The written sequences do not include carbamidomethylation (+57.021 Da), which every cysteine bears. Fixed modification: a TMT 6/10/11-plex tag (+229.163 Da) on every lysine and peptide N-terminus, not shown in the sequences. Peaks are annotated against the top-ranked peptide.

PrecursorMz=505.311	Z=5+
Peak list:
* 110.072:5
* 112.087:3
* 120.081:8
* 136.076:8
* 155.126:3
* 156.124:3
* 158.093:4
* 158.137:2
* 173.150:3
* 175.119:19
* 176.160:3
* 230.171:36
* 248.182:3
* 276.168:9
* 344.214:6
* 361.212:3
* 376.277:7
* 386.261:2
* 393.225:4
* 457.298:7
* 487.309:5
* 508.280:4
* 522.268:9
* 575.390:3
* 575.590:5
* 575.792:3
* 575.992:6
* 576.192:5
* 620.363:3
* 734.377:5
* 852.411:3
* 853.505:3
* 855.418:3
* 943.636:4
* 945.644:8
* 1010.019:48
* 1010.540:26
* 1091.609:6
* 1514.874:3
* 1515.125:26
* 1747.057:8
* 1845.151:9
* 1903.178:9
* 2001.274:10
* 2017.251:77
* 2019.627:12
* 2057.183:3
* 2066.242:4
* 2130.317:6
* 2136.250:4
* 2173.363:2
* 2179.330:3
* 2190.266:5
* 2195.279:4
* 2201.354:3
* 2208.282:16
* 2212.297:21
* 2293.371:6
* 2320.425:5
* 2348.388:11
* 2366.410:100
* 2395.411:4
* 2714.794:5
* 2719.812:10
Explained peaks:
imm R-NH3 112.087
imm F 120.081
imm Y 136.076
y1-NH3 158.093
y1 175.119
whole tag 230.171
b1 344.214
y3 393.225
b2 457.298
y4 522.268
b3 620.363
y7 1091.609
y10 1903.178
b9 2001.274
y11 2066.242
b10 2130.317
a11 2173.363
y12 2179.330
b11 2201.354
Best match: NLYPKKPKDEAFR
Confidence: 99%
PTMs: only the fixed ones | Formula: C106[13C]16H196N24[15N]4O28 | Theoretical neutral mass: 2521.5192 Da | Bonds covered: 8 of 12 | Source protein: Signal transducer and activator of transcription 6 (STAT6, P42226) | Position in protein: 614-626 | Organism: Homo sapiens | Measured neutral mass: 2521.519 Da | Order not fixed by the main ion series: P4-K6, P7-D9

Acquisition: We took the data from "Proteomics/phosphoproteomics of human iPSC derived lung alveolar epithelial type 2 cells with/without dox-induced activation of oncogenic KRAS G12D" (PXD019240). The material is from Homo sapiens. Sample conditions: strain: iPSC line with NKX2-1 GFP and SFTPC tdTomato reporters; material: iPSC-derived alveolar epithelial type 2 cells; genotype: doxycycline-inducible KRAS G12D in AAVS1; extract: whole proteome; tmt mix: doxycycline vs vehicle. Proteolysis was carried out with trypsin. Measured on Q Exactive HF-X. Fragment m/z values are singly charged equivalents where a charge could be assigned, and as recorded otherwise.